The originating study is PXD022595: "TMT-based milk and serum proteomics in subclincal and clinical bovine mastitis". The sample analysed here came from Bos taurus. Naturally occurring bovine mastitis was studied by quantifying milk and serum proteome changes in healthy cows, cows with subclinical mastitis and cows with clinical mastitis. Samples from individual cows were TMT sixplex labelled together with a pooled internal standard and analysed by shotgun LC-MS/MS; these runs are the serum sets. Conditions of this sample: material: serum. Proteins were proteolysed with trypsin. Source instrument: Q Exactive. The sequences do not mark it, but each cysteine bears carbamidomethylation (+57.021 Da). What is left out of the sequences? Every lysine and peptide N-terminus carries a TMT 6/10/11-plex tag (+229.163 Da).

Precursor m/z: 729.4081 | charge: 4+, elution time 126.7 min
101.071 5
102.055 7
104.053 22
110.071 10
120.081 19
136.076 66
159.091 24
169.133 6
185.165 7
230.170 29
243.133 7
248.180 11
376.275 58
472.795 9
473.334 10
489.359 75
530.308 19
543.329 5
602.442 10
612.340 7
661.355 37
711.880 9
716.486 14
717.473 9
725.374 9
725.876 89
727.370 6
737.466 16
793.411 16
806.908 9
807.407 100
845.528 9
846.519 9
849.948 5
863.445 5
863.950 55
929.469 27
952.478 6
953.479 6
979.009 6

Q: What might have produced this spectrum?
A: KLEDDFDEYIMVIENIIK (confidence 0.99)

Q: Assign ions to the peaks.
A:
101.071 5 unassigned
102.055 7 imm. E
104.053 22 imm. M
110.071 10 unassigned
120.081 19 imm. F
136.076 66 imm. Y
159.091 24 unassigned
169.133 6 unassigned
185.165 7 unassigned
230.170 29 whole tag
243.133 7 int. LE
248.180 11 unassigned
376.275 58 y1
472.795 9 b4++
473.334 10 unassigned
489.359 75 y2
530.308 19 b5++
543.329 5 unassigned
602.442 10 y3
612.340 7 unassigned
661.355 37 b7++
711.880 9 unassigned
716.486 14 y4
717.473 9 unassigned
725.374 9 unassigned
725.876 89 b8++
727.370 6 unassigned
737.466 16 unassigned
793.411 16 unassigned
806.908 9 unassigned
807.407 100 b9++
845.528 9 y5
846.519 9 unassigned
849.948 5 unassigned
863.445 5 unassigned
863.950 55 b10++
929.469 27 b11++
952.478 6 unassigned
953.479 6 unassigned
979.009 6 b12++

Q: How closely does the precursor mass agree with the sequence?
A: m/z calculated: 729.4077. Resulting error: +0.5 ppm.

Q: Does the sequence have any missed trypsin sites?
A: missed=1; after K1.

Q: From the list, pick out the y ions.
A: y1, y2, y3, y4 and y5.

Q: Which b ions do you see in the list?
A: b4, b5, b7, b8, b9, b10, b11 and b12.